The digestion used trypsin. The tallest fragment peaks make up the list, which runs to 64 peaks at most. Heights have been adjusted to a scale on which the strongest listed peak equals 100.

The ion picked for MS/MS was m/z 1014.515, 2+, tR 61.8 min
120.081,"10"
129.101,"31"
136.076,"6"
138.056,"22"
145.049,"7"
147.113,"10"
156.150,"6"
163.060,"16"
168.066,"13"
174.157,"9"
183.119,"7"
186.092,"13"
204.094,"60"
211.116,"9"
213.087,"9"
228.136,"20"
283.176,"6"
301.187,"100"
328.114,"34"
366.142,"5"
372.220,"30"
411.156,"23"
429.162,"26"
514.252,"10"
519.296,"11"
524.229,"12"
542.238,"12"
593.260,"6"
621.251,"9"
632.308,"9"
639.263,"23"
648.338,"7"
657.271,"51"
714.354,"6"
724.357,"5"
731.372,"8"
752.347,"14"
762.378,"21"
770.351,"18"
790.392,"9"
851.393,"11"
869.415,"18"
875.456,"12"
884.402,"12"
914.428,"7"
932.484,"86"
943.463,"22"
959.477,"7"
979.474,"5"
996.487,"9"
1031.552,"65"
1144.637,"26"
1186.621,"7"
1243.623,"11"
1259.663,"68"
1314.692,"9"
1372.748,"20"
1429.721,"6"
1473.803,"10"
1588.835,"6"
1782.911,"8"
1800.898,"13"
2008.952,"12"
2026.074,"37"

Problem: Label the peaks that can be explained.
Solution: y1 +K (147.113), y3 +PG (301.187), y4 +A (372.220), y5 +F (519.296), y6 +E (648.338), y7 +N (762.378), y8 +L (875.456), y9 +G (932.484), y10 +V (1031.552), y11 +I (1144.637), y12 +D (1259.663), y13 +I (1372.748), y14 +T (1473.803), y15 +D (1588.835), y17 +PD (1800.898), b2 +IN (228.136), b8 (884.402), y1-18 (129.101), y3-18 (283.176), y17-18 (1782.911), b6-17 (639.263), b7-17 (752.347), b9-18 (979.474), internal PD (213.087), internal PDD (328.114), internal PDDT (429.162), internal PDDTID (657.271), imm(F) (120.081)

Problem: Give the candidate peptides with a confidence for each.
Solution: INPDDTIDIVGLNEFAPGK
Assignment confidence: very strong

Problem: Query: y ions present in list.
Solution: y1, y3, y4, y5, y6, y7, y8, y9, y10, y11, y12, y13, y14, y15 and y17.

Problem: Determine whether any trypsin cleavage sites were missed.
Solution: The peptide contains none.

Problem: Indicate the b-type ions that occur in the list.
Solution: b2 and b8.